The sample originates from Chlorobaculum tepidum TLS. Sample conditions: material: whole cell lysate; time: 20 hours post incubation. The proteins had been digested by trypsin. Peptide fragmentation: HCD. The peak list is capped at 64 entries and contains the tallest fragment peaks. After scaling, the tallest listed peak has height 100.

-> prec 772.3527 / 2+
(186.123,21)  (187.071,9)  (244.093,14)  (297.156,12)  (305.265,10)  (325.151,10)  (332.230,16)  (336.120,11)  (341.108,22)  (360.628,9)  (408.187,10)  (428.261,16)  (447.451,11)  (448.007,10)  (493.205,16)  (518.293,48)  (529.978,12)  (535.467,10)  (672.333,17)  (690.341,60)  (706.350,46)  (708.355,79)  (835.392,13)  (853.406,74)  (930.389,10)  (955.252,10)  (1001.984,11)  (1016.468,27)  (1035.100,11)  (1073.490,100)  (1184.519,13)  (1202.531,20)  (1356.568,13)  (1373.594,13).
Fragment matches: 332.23 is y3, 518.29 is y5, 690.34 is y7, 853.41 is y8, 1016.47 is y9, 1073.49 is y10, 1202.53 is y11, 1373.59 is y13, 672.33 is y7-H2O, 835.39 is y8-H2O, 1184.52 is y11-H2O, 1356.57 is y13-NH3, 325.15 is b4-NH3, 186.12 is internal GK, 187.07 is internal EG, 244.09 is internal NE, 336.12 is internal YGD
Putative peptide: GLGNEGYYGDGEGKK
Match confidence: confident
PTMs: none
Error: -2.7 ppm
Backbone bonds with an ion: 8 of 14
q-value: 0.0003
Protein: Uncharacterized protein (CT0984, Q8KDR1)
Specificity: one end was not made by the enzyme
Order taken from the database: G1-L2, G3-N4, G9-D10, G11-E12, G13-K15